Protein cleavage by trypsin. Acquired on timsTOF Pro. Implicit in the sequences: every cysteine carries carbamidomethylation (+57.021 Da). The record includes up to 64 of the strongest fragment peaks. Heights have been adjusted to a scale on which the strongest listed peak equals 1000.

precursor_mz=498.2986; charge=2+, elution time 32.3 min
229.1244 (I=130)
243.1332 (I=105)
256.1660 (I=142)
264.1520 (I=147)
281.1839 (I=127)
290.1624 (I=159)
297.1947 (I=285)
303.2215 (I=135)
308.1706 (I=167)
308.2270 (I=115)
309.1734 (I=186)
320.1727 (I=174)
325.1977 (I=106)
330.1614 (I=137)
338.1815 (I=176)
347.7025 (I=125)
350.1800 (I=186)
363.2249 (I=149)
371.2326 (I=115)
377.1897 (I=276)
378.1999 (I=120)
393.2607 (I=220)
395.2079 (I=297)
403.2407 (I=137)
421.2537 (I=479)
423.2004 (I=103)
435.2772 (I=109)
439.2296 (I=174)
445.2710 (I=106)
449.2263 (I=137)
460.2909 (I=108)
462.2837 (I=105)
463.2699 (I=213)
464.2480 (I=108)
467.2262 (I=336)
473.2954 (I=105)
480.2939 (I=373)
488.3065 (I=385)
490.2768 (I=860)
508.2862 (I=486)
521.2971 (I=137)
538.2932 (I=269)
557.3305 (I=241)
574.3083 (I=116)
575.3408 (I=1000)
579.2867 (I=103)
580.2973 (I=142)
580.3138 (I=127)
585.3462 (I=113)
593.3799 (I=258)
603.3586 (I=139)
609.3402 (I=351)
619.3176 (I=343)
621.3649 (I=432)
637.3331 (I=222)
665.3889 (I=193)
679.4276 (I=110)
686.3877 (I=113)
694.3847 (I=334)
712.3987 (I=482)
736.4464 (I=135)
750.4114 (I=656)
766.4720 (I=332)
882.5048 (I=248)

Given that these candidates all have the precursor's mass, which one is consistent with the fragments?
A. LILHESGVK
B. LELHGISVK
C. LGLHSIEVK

(C)
Counting the matched b and y ions gives 2 for A, 3 for B and 8 for C.

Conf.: 99%
Interpreted peaks:
m/z 243.1332: internal IE
m/z 308.1706: internal GLH
m/z 320.1727: internal LHS-H2O
m/z 338.1815: internal LHS
m/z 347.7025: y6-H2O++
m/z 393.2607: a4+
m/z 403.2407: b4-H2O+
m/z 421.2537: b4+
m/z 467.2262: internal HSIE
m/z 480.2939: a5+
m/z 488.3065: y4+
m/z 490.2768: b5-H2O+
m/z 508.2862: b5+
m/z 557.3305: y5-H2O+
m/z 575.3408: y5+
m/z 603.3586: b6-H2O+
m/z 621.3649: b6+
m/z 694.3847: y6-H2O+
m/z 712.3987: y6+
m/z 750.4114: b7+
m/z 882.5048: y8+